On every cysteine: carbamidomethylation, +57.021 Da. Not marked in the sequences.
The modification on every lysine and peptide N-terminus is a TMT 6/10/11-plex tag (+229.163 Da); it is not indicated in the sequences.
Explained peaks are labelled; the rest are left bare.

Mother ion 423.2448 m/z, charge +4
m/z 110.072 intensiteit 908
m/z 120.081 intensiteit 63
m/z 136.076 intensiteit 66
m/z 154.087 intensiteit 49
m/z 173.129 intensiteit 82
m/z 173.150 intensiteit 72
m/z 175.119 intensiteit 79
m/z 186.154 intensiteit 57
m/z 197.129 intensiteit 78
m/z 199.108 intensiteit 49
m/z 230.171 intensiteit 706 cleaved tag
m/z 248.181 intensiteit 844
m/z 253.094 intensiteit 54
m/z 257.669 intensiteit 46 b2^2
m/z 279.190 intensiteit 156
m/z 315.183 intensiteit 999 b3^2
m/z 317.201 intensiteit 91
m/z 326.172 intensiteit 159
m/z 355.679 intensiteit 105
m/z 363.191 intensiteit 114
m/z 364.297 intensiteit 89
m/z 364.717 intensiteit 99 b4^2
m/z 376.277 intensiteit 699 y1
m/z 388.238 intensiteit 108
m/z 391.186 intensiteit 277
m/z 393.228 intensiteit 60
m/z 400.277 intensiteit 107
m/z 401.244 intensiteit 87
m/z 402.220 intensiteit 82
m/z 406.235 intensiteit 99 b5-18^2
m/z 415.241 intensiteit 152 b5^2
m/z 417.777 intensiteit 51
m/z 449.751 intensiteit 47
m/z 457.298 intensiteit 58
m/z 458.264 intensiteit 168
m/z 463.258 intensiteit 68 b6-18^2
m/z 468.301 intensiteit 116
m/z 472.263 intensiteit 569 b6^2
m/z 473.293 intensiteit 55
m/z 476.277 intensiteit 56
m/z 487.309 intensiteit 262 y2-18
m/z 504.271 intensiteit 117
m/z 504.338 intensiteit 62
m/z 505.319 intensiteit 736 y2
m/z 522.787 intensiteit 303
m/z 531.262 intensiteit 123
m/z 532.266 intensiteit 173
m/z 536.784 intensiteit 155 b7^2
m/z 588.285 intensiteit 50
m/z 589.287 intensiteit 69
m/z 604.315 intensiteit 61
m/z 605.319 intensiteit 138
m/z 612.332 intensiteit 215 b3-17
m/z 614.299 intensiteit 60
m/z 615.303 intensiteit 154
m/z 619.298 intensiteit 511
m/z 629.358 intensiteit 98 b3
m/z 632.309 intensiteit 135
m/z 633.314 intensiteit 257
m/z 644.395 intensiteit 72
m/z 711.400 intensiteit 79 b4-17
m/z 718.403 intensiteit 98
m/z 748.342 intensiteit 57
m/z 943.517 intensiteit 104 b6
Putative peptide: RQN[+0.9840]VTNQ[+0.9840]LEK
P(correct): 0.70
Other candidates: RQ[+0.9840]NVTNQ[+0.9840]LEK [0.15]; RQN[+0.9840]VTN[+0.9840]QLEK [0.10]
The peaks do not settle the modification site.
Source protein: Glycosyltransferase 8 domain-containing protein 1 (Glt8d1, Q6NSU3)
Residues: 255-264
Protein's organism: Mus musculus
Precursor neutral mass: 1688.950 Da

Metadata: Sample: Mus musculus. Recorded for this sample: strain: C57BL/6J; material: pancreatic islets.